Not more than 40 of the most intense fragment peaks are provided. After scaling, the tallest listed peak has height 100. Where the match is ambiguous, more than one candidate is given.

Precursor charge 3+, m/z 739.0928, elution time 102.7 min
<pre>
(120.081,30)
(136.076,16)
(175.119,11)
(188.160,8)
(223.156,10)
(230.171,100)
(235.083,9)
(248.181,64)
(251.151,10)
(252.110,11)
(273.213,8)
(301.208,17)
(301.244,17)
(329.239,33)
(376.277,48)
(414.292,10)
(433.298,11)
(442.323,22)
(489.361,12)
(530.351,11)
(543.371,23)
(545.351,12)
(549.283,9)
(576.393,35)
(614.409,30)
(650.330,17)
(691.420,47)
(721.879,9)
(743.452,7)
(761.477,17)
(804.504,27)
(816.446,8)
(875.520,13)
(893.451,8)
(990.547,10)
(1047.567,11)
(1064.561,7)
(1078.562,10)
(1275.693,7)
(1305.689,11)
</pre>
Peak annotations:
- 376.277: y1 +K[+229.1629]
- 489.361: y2 +L
- 576.393: y3 +S
- 691.420: y4 +D
- 804.504: y5 +L
- 329.239: b1 +[+229.1629]-V
- 442.323: b2 +I
- 543.371: b3 +T
- 614.409: b4 +A
- 761.477: b5 +F
- 875.520: b6 +N
- 990.547: b7 +D
- 1047.567: b8 +G
- 301.244: a1
- 223.156: internal-HL-CO
- 251.151: internal-HL
- 252.110: internal-NH
- 120.081: imm F
- 230.171: tag ion
Hits: {"[+229.1629]-VITAFNDGLNHLDSLK[+229.1629]": "near certain, 99%"}
Calculated monoisotopic mass: 2214.2414 Da
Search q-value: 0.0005
Measured neutral mass: 2214.257 Da
Residues the ladder does not order: L9-H11

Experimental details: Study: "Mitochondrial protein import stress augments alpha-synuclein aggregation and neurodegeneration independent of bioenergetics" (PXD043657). Derived from Mus musculus. Conditions of this sample: material: spinal cord, Triton X-100 insoluble fraction; extract: 0.5% Triton X-100 insoluble fraction. Digestion enzyme: trypsin. Mass spectrometer: Orbitrap Fusion Lumos.